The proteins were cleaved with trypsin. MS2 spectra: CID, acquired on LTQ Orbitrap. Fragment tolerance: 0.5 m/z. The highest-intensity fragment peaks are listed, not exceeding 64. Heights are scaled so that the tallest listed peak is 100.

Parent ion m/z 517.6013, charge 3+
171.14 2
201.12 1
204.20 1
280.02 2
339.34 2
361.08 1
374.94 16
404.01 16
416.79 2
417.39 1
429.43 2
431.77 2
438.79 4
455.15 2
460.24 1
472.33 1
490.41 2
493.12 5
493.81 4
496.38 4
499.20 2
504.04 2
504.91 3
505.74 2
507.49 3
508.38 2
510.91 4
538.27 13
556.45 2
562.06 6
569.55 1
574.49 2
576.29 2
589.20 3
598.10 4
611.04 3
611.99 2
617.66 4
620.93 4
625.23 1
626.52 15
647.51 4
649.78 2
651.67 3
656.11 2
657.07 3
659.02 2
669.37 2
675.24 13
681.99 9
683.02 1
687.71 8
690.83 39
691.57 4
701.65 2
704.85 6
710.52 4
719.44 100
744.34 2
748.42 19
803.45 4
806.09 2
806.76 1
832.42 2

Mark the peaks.
374.94: y6++ or y9+++; 438.79: y7++; 507.49: b9++; 538.27: y4; 626.52: y10++; 675.24: b6; 681.99: y11-H2O++; 690.83: y11++; 719.44: y12++; 748.42: y6; 803.45: b7

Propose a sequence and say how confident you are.
LGEEM[+15.9949]VKPIYAER (99%)